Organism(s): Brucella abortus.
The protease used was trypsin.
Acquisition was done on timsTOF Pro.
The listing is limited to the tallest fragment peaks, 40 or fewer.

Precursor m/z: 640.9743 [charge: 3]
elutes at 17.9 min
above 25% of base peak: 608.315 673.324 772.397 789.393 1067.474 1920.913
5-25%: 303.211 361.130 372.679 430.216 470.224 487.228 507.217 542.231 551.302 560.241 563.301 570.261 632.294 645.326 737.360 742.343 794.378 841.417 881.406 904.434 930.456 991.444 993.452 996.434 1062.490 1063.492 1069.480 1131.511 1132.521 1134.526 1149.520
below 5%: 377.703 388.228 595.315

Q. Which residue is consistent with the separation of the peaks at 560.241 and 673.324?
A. Gap 113.083: leucine or isoleucine (L/I), residue mass 113.084.

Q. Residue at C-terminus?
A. R, arginine.

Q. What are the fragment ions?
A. 303.211 [y2 +KR], 563.301 [y4 +EM], 789.393 [y6 +PE], 904.434 [y7 +D], 991.444 [y8 +S], 1062.490 [y9 +A], 1149.520 [y10 +S], 560.241 [b5], 673.324 [b6 +L], 772.397 [b7 +V], 430.216 [b8++ +S], 930.456 [b9 +A], 1132.521 [b11 +SD], 487.228 [y8-H2O++], 1131.511 [y10-H2O], 542.231 [b5-H2O], 377.703 [b7-H2O++], 841.417 [b8-H2O], 645.326 [a6], 1920.913 [precursor], 1063.492 [y9 iso1]

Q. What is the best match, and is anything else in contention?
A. NRDSSLVSASDPEEMKR
Estimated confidence: 0.99
Other possibilities: -
Probably co-isolated: TIADSGEGYVNR/2 at m/z 641.31, with 388.228 [y3], 608.315 [y5], 737.360 [y6], 794.378 [y7], 881.406 [y8], 993.452 [b10], 996.434 [y9], 1067.474 [y10]